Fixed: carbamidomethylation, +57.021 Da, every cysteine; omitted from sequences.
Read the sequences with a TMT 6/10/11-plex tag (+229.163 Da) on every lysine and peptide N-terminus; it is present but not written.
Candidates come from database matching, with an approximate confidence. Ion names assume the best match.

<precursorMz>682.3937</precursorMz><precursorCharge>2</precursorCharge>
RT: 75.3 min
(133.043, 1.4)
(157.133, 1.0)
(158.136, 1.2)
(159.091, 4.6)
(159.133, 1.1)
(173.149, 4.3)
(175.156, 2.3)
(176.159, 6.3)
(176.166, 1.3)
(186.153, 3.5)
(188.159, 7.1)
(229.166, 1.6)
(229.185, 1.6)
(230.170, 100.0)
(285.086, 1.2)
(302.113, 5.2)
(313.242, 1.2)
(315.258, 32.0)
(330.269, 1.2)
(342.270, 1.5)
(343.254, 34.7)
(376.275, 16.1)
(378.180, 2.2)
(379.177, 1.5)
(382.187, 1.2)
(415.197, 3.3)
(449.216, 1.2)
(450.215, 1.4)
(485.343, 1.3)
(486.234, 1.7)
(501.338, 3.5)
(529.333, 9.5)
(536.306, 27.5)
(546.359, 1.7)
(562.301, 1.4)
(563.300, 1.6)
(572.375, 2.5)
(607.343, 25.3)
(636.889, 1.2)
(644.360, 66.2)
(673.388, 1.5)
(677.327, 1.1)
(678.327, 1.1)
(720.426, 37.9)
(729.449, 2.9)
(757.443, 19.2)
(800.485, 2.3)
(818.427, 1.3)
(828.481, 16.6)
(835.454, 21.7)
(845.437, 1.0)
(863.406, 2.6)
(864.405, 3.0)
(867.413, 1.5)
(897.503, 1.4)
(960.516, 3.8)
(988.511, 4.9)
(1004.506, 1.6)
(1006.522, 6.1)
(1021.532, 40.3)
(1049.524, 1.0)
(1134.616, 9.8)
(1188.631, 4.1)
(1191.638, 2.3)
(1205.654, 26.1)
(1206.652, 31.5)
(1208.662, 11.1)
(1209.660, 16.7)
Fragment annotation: 376.28 is y(1) +K | 536.31 is y(2) +C | 607.34 is y(3) +A | 720.43 is y(4) +L | 835.45 is y(5) +D | 1021.53 is y(6) +W | 343.25 is b(1) +I | 529.33 is b(2) +W | 644.36 is b(3) +D | 757.44 is b(4) +L | 828.48 is b(5) +A | 988.51 is b(6) +C | 818.43 is y(5)-NH3 | 1004.51 is y(6)-NH3 | 315.26 is a(1) | 501.34 is a(2) | 729.45 is a(4) | 800.49 is a(5) | 960.52 is a(6) | 673.39 is parent-H2O²⁺ | 302.11 is int WD | 415.20 is int WDL | 486.23 is int WDLA | 133.04 is immonium C(cam) | 159.09 is immonium W | 230.17 is whole tag
Candidate: IWDLACK, probability 99%
Modified residues: only the fixed ones
Molecular formula: C57[13C]8H104N12[15N]2O15S
Error: -0.5 ppm
Backbone bonds with an ion: 6 of 6
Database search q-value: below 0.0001
Neutral mass: 1362.773 Da
Order taken from the database: none

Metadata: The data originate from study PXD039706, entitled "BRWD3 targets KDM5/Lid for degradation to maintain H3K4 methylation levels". organism=Drosophila melanogaster. Sample conditions: material: embryos; time: 18-24 h after egg laying; extract: anti-HA immunoprecipitation; mixed conditions: BRWD3-HA IP and Oregon-R control IP, 3 replicates each. Protease for the digest: trypsin. Instrument and fragmentation method: Orbitrap Fusion, HCD.